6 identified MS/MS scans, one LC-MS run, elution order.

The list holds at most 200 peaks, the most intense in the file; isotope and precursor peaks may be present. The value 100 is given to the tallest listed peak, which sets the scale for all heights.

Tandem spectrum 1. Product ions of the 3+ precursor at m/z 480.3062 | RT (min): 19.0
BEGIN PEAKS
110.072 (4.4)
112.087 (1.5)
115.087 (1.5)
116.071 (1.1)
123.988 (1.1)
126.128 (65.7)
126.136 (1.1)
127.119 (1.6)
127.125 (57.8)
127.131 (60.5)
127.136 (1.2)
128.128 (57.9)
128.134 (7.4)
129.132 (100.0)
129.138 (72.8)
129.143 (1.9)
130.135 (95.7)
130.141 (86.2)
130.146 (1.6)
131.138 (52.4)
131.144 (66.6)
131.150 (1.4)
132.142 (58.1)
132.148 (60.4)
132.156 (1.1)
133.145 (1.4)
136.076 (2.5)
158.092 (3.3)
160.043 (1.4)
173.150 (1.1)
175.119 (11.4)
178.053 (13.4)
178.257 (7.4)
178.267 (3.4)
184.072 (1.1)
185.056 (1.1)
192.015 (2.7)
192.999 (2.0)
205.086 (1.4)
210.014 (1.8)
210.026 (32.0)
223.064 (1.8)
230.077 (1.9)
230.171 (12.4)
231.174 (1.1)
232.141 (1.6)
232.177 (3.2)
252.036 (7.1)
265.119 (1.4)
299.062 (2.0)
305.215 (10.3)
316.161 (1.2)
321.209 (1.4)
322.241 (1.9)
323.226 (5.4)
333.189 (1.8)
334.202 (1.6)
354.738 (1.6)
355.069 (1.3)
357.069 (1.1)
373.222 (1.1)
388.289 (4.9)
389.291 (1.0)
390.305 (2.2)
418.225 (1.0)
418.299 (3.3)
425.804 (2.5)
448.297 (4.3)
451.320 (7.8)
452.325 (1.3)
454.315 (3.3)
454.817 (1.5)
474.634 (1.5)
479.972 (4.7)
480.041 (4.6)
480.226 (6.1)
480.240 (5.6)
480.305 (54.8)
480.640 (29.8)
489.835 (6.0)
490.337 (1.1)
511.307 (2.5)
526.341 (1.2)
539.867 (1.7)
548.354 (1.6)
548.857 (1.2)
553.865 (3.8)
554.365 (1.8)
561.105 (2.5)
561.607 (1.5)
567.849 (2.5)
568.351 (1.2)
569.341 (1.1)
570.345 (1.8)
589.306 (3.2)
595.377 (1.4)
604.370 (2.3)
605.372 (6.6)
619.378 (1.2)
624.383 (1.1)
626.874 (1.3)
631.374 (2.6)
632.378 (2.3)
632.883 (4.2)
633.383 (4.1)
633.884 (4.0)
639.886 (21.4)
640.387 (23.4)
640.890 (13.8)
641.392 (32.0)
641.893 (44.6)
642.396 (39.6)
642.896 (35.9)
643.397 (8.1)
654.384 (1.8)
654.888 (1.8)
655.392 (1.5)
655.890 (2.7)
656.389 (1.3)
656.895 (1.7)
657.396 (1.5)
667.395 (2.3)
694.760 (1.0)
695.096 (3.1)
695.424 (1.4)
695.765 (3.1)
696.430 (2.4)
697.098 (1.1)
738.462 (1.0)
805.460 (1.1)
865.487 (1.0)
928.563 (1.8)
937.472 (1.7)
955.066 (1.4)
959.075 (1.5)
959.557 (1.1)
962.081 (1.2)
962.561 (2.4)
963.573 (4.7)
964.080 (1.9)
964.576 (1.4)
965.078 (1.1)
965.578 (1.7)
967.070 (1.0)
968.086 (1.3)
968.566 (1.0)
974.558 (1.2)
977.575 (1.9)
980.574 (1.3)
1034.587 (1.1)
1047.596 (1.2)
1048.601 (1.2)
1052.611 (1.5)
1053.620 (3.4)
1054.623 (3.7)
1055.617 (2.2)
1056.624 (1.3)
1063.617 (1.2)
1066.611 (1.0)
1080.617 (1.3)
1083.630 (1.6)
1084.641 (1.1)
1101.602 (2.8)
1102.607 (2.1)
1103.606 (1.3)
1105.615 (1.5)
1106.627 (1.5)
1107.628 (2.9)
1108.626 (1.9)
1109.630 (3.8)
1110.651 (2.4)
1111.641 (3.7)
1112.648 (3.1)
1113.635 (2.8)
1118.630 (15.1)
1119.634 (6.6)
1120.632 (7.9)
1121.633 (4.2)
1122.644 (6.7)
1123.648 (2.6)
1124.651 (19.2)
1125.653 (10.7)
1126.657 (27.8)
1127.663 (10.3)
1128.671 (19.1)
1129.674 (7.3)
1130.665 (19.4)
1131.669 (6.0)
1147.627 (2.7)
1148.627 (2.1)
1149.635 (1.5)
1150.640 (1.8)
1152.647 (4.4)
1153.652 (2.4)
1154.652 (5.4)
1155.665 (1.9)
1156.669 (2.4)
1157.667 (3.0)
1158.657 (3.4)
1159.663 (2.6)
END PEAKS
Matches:
1. [+304.2071]-LK[+304.2071]GAQTGR	fairly high, 90%
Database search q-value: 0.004
Protein: V-type proton ATPase subunit D (Atp6v1d, P57746)
Fragment annotation: immonium R-NH3 at 112.09 | reporter ion at 126.13 | reporter ion at 126.14 | reporter ion at 127.12 | reporter ion at 127.13 | reporter ion at 127.13 | reporter ion at 127.14 | reporter ion at 128.13 | reporter ion at 128.13 | reporter ion at 129.13 | reporter ion at 129.14 | reporter ion at 129.14 | reporter ion at 130.14 | reporter ion at 130.14 | reporter ion at 130.15 | reporter ion at 131.14 | reporter ion at 131.14 | reporter ion at 131.15 | reporter ion at 132.14 | reporter ion at 132.15 | reporter ion at 133.15 | y1-NH3 at 158.09 | y1 at 175.12 | y2 at 232.14 | tag ion at 305.22 | y3-NH3 at 316.16 | y3 at 333.19 | a1 at 390.31 | b1 at 418.30 | b2++ at 425.80 | b3++ at 454.32 | b3++ M+1 at 454.82 | precursor-NH3+++ at 474.63 | precursor+++ at 480.31 | precursor+++ M+1 at 480.64 | b4++ at 489.84 | b4++ M+1 at 490.34 | y7++ at 511.31 | b5++ at 553.87 | b5++ M+1 at 554.37 | y6 at 589.31 | b6-H2O++ at 595.38 | b7-NH3++ at 624.38

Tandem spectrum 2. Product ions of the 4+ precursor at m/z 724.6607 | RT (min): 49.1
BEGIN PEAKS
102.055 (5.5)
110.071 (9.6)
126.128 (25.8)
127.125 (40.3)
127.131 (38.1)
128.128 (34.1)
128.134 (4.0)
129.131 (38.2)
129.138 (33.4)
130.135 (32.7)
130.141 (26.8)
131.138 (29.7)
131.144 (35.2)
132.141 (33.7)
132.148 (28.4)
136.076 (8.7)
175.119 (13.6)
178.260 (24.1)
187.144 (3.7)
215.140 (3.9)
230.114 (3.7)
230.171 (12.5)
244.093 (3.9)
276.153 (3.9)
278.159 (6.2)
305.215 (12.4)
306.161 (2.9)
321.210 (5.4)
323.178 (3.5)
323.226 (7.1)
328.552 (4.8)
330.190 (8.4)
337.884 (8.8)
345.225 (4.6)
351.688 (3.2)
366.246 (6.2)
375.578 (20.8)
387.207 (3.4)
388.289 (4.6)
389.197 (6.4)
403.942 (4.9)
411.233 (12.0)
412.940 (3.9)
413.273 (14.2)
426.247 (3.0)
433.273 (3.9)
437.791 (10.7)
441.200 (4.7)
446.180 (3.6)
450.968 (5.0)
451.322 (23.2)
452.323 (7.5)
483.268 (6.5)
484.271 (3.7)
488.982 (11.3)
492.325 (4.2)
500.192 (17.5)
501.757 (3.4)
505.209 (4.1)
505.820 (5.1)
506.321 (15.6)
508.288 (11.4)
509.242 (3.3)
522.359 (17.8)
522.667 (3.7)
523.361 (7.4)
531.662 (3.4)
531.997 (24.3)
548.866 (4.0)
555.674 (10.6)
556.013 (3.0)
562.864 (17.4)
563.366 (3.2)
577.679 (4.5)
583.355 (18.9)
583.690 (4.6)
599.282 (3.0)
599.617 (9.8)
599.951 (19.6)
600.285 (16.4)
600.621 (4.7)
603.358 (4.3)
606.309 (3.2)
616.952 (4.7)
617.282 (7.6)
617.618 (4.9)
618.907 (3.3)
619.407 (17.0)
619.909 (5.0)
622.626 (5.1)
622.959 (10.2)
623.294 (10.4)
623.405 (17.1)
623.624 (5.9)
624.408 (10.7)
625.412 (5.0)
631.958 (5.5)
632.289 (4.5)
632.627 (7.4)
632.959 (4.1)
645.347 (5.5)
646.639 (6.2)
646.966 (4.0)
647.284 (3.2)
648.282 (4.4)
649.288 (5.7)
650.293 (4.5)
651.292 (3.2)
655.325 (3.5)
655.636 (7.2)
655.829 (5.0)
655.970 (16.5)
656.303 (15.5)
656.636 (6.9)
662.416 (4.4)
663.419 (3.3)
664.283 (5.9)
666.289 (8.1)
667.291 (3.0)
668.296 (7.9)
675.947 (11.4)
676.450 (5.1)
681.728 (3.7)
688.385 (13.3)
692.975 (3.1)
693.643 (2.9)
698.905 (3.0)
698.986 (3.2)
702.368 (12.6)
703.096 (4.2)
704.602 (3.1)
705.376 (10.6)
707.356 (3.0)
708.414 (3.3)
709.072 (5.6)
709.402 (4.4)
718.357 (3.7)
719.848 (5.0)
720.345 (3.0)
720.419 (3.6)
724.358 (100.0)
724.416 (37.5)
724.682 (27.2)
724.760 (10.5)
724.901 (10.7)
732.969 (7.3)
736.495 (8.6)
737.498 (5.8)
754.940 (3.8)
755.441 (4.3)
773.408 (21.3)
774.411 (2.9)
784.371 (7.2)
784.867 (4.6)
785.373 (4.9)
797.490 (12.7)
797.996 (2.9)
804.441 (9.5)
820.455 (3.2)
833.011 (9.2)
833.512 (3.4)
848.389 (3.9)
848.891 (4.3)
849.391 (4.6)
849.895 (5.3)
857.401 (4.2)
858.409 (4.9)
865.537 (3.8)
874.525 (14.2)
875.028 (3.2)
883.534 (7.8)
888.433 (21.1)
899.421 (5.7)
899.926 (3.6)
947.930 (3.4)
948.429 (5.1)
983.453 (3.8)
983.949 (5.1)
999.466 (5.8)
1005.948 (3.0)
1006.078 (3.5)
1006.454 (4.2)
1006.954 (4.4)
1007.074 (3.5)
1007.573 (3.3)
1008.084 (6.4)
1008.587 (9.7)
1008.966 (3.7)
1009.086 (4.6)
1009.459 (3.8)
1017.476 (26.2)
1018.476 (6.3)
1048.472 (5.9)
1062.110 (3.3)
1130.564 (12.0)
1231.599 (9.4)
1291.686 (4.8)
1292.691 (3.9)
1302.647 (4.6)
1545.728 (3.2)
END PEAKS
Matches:
1. [+304.2071]-K[+304.2071]HHLIINEATLEDAGHYAVR	high, 99%
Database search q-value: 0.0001
Protein: Myosin-binding protein C, cardiac-type (Mybpc3, O70468)
Fragment annotation: immonium E at 102.06 | immonium H at 110.07 | reporter ion at 126.13 | reporter ion at 127.13 | reporter ion at 127.13 | reporter ion at 128.13 | reporter ion at 128.13 | reporter ion at 129.13 | reporter ion at 129.14 | reporter ion at 130.14 | reporter ion at 130.14 | reporter ion at 131.14 | reporter ion at 131.14 | reporter ion at 132.14 | reporter ion at 132.15 | immonium Y at 136.08 | y1 at 175.12 | internal TL-CO at 187.14 | internal TL at 215.14 | internal NE at 244.09 | tag ion at 305.22 | y5++ at 323.18 | b3+++ at 337.88 | y3 at 345.23 | y6++ at 351.69 | b4+++ at 375.58 | y7++ at 387.21 | b5+++ at 413.27 | b2++ at 437.79 | b6+++ at 450.97 | b7+++ at 488.98 | b3++ at 506.32 | y4 at 508.29 | y9++ at 509.24 | b8+++ at 532.00 | b9+++ at 555.67 | b9+++ M+1 at 556.01 | b4++ at 562.86 | b4++ M+1 at 563.37 | b5++ at 619.41 | b5++ M+1 at 619.91 | y5 at 645.35 | b6++ at 675.95 | b6++ M+1 at 676.45 | y6 at 702.37 | b13+++ at 708.41 | b7++ at 732.97 | y7 at 773.41 | y7 M+1 at 774.41 | b8++ at 797.49 | b8++ M+1 at 798.00 | b9++ at 833.01 | b9++ M+1 at 833.51 | b10-H2O++ at 874.53 | b10-H2O++ M+1 at 875.03 | b10++ at 883.53 | y8 at 888.43 | y9-H2O at 999.47 | y9 at 1017.48 | y9 M+1 at 1018.48 | b13++ at 1062.11 | y10 at 1130.56 | y11 at 1231.60 | y12 at 1302.65 | y14 at 1545.73

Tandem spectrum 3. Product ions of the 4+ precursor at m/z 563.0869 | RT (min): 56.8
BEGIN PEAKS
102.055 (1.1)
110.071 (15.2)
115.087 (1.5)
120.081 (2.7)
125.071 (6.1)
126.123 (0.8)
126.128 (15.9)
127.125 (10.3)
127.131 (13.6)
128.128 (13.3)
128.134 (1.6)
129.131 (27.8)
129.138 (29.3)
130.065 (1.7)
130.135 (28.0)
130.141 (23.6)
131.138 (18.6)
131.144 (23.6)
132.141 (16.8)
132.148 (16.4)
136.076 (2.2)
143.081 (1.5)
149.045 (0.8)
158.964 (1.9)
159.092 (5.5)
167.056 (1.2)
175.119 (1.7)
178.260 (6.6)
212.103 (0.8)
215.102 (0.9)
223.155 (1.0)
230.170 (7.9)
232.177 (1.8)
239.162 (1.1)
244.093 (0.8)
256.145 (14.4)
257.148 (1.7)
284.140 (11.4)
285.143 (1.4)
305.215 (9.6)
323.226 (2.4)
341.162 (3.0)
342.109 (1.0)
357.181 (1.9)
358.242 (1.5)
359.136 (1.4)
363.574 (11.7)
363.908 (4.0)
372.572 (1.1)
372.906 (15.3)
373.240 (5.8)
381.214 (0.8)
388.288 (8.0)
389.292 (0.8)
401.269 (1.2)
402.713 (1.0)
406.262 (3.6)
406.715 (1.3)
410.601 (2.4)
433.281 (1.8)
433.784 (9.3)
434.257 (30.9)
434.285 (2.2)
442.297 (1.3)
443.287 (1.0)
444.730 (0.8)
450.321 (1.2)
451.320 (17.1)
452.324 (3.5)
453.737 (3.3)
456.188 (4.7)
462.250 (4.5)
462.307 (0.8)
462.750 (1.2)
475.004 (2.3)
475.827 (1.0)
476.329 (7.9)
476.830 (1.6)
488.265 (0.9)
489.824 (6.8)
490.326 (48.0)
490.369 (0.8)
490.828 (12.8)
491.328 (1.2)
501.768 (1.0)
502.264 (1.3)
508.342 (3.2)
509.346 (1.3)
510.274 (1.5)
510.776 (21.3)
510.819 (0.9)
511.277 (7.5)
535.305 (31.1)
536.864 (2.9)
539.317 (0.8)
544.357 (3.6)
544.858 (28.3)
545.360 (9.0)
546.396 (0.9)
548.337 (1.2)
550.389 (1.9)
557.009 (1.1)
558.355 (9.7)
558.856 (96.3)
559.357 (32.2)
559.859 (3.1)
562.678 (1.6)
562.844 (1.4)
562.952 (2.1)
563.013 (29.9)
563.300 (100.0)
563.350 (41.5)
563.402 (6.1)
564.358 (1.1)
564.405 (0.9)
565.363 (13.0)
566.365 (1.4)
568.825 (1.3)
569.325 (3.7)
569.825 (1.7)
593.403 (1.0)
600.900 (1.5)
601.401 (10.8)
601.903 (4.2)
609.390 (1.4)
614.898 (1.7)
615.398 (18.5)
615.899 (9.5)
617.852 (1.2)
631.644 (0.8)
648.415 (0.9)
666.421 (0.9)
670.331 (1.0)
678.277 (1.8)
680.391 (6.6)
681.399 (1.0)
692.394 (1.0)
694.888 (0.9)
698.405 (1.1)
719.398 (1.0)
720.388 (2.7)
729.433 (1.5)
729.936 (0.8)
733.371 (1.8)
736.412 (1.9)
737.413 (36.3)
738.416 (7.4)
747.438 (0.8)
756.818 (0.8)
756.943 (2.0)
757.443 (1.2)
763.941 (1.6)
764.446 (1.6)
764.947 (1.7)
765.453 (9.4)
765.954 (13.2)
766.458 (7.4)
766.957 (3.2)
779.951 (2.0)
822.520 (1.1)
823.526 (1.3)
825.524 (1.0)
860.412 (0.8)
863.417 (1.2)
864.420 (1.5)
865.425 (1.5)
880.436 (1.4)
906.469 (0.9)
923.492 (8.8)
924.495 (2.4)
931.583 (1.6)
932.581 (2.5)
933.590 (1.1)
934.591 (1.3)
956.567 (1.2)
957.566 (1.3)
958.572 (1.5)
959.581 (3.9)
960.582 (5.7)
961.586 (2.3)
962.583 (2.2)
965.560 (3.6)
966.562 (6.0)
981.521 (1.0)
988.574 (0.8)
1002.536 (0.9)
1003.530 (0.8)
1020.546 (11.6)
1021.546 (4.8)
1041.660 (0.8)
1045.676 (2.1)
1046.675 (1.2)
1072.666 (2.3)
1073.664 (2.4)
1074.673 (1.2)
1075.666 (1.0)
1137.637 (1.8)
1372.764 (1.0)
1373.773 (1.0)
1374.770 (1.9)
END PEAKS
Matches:
1. [+304.2071]-EK[+304.2071]LHIPWGDNK[+304.2071]	high, 99%
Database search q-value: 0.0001
Protein: Guanine nucleotide-binding protein subunit alpha-13 (Gna13, P27601)
Fragment annotation: immonium E at 102.06 | immonium H at 110.07 | reporter ion at 126.12 | reporter ion at 126.13 | reporter ion at 127.13 | reporter ion at 127.13 | reporter ion at 128.13 | reporter ion at 128.13 | reporter ion at 129.13 | reporter ion at 129.14 | reporter ion at 130.14 | reporter ion at 130.14 | reporter ion at 131.14 | reporter ion at 131.14 | reporter ion at 132.14 | reporter ion at 132.15 | immonium W at 159.09 | internal PW-CO at 256.15 | internal PW-CO M+1 at 257.15 | internal PW at 284.14 | internal PW M+1 at 285.14 | tag ion at 305.22 | internal PWG at 341.16 | internal WGD at 359.14 | b4+++ at 372.91 | b4+++ M+1 at 373.24 | a1 at 406.26 | b5+++ at 410.60 | b2++ at 433.78 | b1 at 434.26 | b2++ M+1 at 434.29 | y1 at 451.32 | y1 M+1 at 452.32 | y5-NH3++ at 453.74 | internal PWGD at 456.19 | y5++ at 462.25 | y5++ M+1 at 462.75 | b3++ at 490.33 | b3++ M+1 at 490.83 | b3++ M+2 at 491.33 | y6-H2O++ at 501.77 | y6-NH3++ at 502.26 | y6++ at 510.78 | y6++ M+1 at 511.28 | internal K[+304.2071]L at 546.40 | y2-NH3 at 548.34 | b4++ at 558.86 | b4++ M+1 at 559.36 | b4++ M+2 at 559.86 | y2 at 565.36 | y2 M+1 at 566.37 | b5++ at 615.40 | b5++ M+1 at 615.90 | y3 at 680.39 | y3 M+1 at 681.40 | y9++ at 692.39 | y4-H2O at 719.40 | y4-NH3 at 720.39 | y4 at 737.41 | y4 M+1 at 738.42 | y5-NH3 at 906.47 | y5 at 923.49 | y5 M+1 at 924.50 | y6-H2O at 1002.54 | y6 at 1020.55 | y6 M+1 at 1021.55

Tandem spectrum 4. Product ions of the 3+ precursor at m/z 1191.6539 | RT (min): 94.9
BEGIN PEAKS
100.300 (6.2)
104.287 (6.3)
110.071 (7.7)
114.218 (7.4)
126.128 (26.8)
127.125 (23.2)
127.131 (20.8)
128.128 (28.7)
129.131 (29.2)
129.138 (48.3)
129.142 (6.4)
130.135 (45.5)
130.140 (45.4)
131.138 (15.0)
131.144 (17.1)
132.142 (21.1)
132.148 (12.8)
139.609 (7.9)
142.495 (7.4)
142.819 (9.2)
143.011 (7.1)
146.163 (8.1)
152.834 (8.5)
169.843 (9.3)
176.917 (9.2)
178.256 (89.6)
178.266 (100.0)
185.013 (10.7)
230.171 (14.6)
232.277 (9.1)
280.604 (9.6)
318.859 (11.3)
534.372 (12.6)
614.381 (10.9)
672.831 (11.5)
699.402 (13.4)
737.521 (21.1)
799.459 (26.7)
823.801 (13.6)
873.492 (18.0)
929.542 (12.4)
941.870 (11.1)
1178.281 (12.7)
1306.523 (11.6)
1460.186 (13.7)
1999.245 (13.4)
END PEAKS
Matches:
1. [+304.2071]-K[+304.2071]PVEGYDISFLITNFHTEQMYK[+304.2071]	fairly high, 90%
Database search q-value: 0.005
Protein: Actin-related protein 2/3 complex subunit 4 (Arpc4, P59999)
Fragment annotation: immonium H at 110.07 | reporter ion at 126.13 | reporter ion at 127.13 | reporter ion at 127.13 | reporter ion at 128.13 | reporter ion at 129.13 | reporter ion at 129.14 | reporter ion at 129.14 | reporter ion at 130.14 | reporter ion at 130.14 | reporter ion at 131.14 | reporter ion at 131.14 | reporter ion at 132.14 | reporter ion at 132.15 | y2 at 614.38 | b7++ at 699.40 | b1 at 737.52 | b9++ at 799.46 | y4 at 873.49 | b11++ at 929.54

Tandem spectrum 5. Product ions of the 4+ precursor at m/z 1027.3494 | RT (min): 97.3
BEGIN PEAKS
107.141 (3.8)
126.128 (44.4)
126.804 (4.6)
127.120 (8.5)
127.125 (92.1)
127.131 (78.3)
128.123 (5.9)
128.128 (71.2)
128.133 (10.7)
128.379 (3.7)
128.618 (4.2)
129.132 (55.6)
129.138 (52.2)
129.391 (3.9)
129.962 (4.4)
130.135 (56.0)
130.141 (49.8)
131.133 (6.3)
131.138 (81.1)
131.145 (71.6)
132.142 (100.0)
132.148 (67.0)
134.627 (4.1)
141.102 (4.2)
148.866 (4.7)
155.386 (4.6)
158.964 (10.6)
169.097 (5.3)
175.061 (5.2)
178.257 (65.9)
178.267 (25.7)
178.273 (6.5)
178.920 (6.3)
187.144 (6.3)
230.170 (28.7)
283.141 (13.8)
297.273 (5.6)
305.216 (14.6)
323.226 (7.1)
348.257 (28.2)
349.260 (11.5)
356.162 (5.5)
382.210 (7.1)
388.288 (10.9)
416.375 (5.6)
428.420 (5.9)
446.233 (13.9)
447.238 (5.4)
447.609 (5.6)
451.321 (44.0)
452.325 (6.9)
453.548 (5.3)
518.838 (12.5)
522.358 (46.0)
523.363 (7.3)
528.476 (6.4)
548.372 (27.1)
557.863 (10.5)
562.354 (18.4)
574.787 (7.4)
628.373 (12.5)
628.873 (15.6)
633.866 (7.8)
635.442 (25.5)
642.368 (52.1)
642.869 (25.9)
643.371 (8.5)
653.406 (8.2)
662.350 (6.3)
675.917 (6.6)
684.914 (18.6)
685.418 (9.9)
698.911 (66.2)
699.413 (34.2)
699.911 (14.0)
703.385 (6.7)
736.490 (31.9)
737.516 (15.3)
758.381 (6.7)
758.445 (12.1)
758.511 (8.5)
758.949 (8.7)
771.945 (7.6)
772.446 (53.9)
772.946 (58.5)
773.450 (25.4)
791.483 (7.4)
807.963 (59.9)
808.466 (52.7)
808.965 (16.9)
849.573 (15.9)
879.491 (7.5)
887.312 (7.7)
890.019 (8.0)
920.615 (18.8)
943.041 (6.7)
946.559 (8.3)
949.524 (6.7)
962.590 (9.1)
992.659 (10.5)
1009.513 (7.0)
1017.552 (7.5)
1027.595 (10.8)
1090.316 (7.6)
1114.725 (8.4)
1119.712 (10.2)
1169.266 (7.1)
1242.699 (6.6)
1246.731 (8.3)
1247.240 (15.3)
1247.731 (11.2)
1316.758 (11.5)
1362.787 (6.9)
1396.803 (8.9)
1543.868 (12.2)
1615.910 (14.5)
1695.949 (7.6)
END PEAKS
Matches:
1. [+304.2071]-K[+304.2071]LGESC[+57.0215]IFAPANVTSEK[+304.2071]EIQAALTLAK[+304.2071]	high, 99%
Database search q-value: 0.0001
Protein: 3-hydroxyacyl-CoA dehydrogenase type-2 (Hsd17b10, O08756)
Fragment annotation: reporter ion at 126.13 | reporter ion at 127.12 | reporter ion at 127.13 | reporter ion at 127.13 | reporter ion at 128.12 | reporter ion at 128.13 | reporter ion at 128.13 | reporter ion at 129.13 | reporter ion at 129.14 | reporter ion at 130.14 | reporter ion at 130.14 | reporter ion at 131.13 | reporter ion at 131.14 | reporter ion at 131.15 | reporter ion at 132.14 | reporter ion at 132.15 | internal AP-CO at 141.10 | internal AP at 169.10 | internal PAN at 283.14 | tag ion at 305.22 | internal PANV at 382.21 | y1 at 451.32 | y1 M+1 at 452.33 | b4++ at 518.84 | y2 at 522.36 | y2 M+1 at 523.36 | b5++ at 562.35 | y3 at 635.44 | b6++ at 642.37 | b6++ M+1 at 642.87 | b6++ M+2 at 643.37 | b7++ at 698.91 | b7++ M+1 at 699.41 | b7++ M+2 at 699.91 | y4 at 736.49 | b1 at 737.52 | b8++ at 772.45 | b8++ M+1 at 772.95 | b8++ M+2 at 773.45 | b9++ at 807.96 | b9++ M+1 at 808.47 | b9++ M+2 at 808.97 | y5 at 849.57 | y6 at 920.62 | y8 at 1119.71 | y18++ at 1246.73 | y18++ M+1 at 1247.24 | b7 at 1396.80 | b8 at 1543.87

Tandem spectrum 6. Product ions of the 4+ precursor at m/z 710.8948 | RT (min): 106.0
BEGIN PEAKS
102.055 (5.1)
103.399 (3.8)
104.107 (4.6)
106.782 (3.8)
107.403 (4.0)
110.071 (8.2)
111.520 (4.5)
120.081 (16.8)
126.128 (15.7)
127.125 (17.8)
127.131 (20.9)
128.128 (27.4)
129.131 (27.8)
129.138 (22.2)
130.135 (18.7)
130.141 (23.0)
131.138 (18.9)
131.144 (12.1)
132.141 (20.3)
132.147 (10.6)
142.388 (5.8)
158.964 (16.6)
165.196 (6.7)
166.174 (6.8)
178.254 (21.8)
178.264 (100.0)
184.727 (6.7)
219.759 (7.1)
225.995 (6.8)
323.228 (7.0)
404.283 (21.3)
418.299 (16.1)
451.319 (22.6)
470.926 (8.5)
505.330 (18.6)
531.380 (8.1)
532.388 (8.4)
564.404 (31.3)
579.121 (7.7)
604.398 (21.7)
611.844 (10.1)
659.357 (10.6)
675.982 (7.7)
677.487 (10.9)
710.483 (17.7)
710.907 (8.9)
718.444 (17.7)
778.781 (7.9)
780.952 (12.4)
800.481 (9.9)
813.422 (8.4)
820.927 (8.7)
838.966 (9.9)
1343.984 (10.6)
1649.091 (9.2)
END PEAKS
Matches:
1. [+304.2071]-VTVNTNMTDLNDYLQHILK[+304.2071]	fairly high, 90%
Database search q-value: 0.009
Protein: Coatomer subunit beta (Copb1, Q9JIF7)
Fragment annotation: immonium H at 110.07 | reporter ion at 126.13 | reporter ion at 127.13 | reporter ion at 127.13 | reporter ion at 128.13 | reporter ion at 129.13 | reporter ion at 129.14 | reporter ion at 130.14 | reporter ion at 130.14 | reporter ion at 131.14 | reporter ion at 131.14 | reporter ion at 132.14 | reporter ion at 132.15 | b1 at 404.28 | y1 at 451.32 | b2 at 505.33 | y2 at 564.40 | b3 at 604.40 | y3 at 677.49 | b4 at 718.44 | y10++ at 780.95

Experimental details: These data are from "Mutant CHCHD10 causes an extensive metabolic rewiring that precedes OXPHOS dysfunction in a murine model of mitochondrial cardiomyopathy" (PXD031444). Species sampled: Mus musculus. Conditions of this sample: material: heart. Digestion was done with trypsin. Run on Orbitrap Fusion Lumos, fragmented with HCD.